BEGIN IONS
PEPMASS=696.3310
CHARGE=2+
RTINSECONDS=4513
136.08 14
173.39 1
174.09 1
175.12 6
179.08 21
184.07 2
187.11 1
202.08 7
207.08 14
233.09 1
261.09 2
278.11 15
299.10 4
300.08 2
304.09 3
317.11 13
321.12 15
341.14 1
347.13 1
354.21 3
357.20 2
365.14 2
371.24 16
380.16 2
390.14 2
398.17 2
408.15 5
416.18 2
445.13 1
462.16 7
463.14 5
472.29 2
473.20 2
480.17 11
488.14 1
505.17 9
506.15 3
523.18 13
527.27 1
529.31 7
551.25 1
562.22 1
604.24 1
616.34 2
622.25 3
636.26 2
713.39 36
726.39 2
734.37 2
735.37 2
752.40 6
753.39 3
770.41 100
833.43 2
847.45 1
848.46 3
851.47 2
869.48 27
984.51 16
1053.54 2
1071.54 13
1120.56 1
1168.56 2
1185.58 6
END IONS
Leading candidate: [+43.0058]-YNSDVGPSGTPVR (fair, 70%)
Interpreted peaks:
- 136.08: imm(Y)
- 174.09: NS-CO internal
- 175.12: y1
- 179.08: a1
- 184.07: NS-H2O internal
- 202.08: NS internal
- 207.08: b1
- 299.10: NSD-H2O internal
- 304.09: b2-NH3
- 317.11: NSD internal
- 321.12: b2
- 354.21: y3-NH3
- 357.20: y7²⁺
- 371.24: y3
- 380.16: a3
- 390.14: b3-H2O
- 408.15: b3
- 416.18: NSDV internal
- 472.29: y4
- 505.17: b4-H2O
- 506.15: b4-NH3
- 523.18: b4
- 527.27: y11-H2O²⁺
- 529.31: y5
- 604.24: b5-H2O
- 616.34: y6
- 622.25: b5
- 713.39: y7
- 752.40: y8-H2O
- 753.39: y8-NH3
- 770.41: y8
- 851.47: y9-H2O
- 869.48: y9
- 984.51: y10
- 1053.54: y11-H2O
- 1071.54: y11
- 1168.56: y12-NH3
- 1185.58: y12

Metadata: The sample: organism: human gut microbiota; material: fecal microbes (stool). Proteins were digested with trypsin. Peptides were fragmented with HCD and the spectra were recorded on Orbitrap Fusion.